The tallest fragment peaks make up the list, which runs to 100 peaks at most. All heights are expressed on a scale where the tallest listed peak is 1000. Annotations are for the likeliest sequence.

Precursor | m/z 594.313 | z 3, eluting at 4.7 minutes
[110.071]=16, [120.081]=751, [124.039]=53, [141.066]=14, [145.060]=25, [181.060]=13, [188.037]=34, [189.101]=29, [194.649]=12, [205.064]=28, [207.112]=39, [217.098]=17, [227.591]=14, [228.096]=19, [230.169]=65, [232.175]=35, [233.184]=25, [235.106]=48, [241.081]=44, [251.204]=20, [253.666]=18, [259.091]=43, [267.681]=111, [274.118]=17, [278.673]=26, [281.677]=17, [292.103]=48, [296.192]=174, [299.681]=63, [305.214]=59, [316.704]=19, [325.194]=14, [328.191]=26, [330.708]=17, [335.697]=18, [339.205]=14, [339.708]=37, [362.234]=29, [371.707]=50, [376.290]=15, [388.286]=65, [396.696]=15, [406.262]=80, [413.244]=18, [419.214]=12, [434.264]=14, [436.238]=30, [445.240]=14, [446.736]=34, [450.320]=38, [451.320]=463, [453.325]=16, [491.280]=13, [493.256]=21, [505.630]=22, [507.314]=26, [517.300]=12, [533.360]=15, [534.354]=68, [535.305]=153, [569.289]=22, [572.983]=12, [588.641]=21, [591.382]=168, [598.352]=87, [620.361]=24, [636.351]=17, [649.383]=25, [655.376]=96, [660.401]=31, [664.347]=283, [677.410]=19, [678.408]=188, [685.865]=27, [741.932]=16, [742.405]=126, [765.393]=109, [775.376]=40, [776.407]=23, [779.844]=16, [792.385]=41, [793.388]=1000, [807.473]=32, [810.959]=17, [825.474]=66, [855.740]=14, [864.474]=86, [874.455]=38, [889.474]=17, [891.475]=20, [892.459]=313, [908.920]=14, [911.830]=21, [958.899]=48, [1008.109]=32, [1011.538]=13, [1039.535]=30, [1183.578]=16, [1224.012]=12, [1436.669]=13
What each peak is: 451.320 is y1+, 598.352 is y2+, 299.681 is y2++, 655.376 is y3+, 328.191 is y3++, 742.405 is y4+, 371.707 is y4++, 889.474 is y5+, 445.240 is y5++, 406.262 is b1+, 535.305 is b2+, 664.347 is b3+, 793.388 is b4+, 892.459 is b5+, 1039.535 is b6+, 1183.578 is b8+, 534.354 is y2-CH4SO+, 267.681 is y2-CH4SO++, 591.382 is y3-CH4SO+, 296.192 is y3-CH4SO++, 678.408 is y4-CH4SO+, 339.708 is y4-CH4SO++, 825.474 is y5-CH4SO+, 413.244 is y5-CH4SO++, 436.238 is y5-H2O++, 775.376 is b4-H2O+, 874.455 is b5-H2O+, 507.314 is a2+, 636.351 is a3+, 765.393 is a4+, 572.983 is prec-CH4SO+++, 588.641 is prec-NH3+++, 145.060 is int. SG, 205.064 is int. GM[Oxidation], 207.112 is int. FS-CO, 217.098 is int. FS-H2O, 235.106 is int. FS, 241.081 is int. EE-H2O, 259.091 is int. EE, 120.081 is imm F, 305.214 is whole tag
Proposed peptides: {"[TMTpro]-TEEEVFSGM[Oxidation]K[TMTpro]": "99%"}
Modifications: a TMTpro tag on the N-terminus, oxidation on M9 and a TMTpro tag on K10 | Molecular formula: C65[13C]14H127N13[15N]4O26S | Matched intensity: 78% | Cleavages seen: 9 of 9 | Protein match: Versican core protein (VCAN, P13611) | Position in protein: 716-725 | Organism: Homo sapiens | Observed mass: 1779.917 Da | Order taken from the database: none

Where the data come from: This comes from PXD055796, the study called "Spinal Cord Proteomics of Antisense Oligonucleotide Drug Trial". Sample origin: Homo sapiens. Experimental condition: run type: fraction series; material: spinal cord tissue; extract: high-pH reversed-phase peptide fraction; fraction: 54. The proteins had been digested by trypsin. Acquired on Orbitrap Astral with HCD.